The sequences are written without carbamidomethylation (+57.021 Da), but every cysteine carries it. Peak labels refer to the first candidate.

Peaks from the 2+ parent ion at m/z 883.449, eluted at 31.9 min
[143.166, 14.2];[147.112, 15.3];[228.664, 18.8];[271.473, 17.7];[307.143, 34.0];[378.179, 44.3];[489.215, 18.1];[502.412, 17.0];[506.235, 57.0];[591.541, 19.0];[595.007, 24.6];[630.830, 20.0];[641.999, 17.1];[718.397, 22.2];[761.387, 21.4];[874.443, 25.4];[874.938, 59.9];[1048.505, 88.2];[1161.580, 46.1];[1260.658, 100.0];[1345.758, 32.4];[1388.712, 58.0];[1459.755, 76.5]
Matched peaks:
1260.658  b11
1048.505  b9
1459.755  b13
874.938  p-NH3++
1388.712  b12
506.235  y4
1161.580  b10
378.179  y3
307.143  y2
874.443  p-H2O++
718.397  y6
761.387  b6
630.830  b11++
489.215  y4-NH3
147.112  y1
Leading candidate: SRFQELTADLVQACK [0.99]
PTMs: only the fixed ones | Formula: C75H124N22O25S | Calculated mass: 1764.8829 Da | Bonds covered: 7 of 14 | Species: Ferrimicrobium acidiphilum | Observed mass: 1764.883 Da

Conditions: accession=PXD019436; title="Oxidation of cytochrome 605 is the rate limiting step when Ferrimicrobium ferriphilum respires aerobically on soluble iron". Source organism: Ferrimicrobium acidiphilum DSM 19497. Digestion enzyme: trypsin. Spectra were recorded on Orbitrap Fusion using HCD fragmentation.